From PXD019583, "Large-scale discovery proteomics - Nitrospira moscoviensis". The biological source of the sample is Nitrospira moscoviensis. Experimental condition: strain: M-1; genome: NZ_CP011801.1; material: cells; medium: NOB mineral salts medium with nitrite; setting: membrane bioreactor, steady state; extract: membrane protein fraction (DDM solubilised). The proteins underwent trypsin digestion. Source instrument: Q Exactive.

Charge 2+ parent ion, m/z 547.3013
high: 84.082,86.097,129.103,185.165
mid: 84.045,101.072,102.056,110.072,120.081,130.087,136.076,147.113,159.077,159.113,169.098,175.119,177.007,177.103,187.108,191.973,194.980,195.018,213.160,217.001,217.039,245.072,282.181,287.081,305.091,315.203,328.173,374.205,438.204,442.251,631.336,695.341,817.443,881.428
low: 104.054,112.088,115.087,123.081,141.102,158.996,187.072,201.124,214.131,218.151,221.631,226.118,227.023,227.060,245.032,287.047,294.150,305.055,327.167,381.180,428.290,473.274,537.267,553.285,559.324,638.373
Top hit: VISVSAVGSM(+15.99)K, probability 99%
Molecular formula: C46H84N12O16S; Theoretical neutral mass: 1092.5849 Da; Precursor error: +2.9 ppm; Backbone bonds with an ion: 7 of 10; Protein match: S-methyl-5'-thioadenosine phosphorylase (mtnP, A0A0K2GHH8); Position in protein: 89-99; Species: Nitrospira moscoviensis; Neutral mass: 1092.588 Da; Order taken from the database: V1-I2, S3-V4, S5-A6
Fragment assignments:
mz,ion
86.097,L/I immonium
129.103,y(1)-H2O
185.165,a(2)
84.082,K-NH3 immonium
147.113,y(1)
213.160,b(2)
130.087,y(1)-NH3
817.443,y(9)-CH4SO
282.181,b(3)-H2O
695.341,y(7)
438.204,y(4)
374.205,y(4)-CH4SO
881.428,y(9)
381.180,y(3)
473.274,y(5)-CH4SO
104.054,M immonium
537.267,y(5)
294.150,y(2)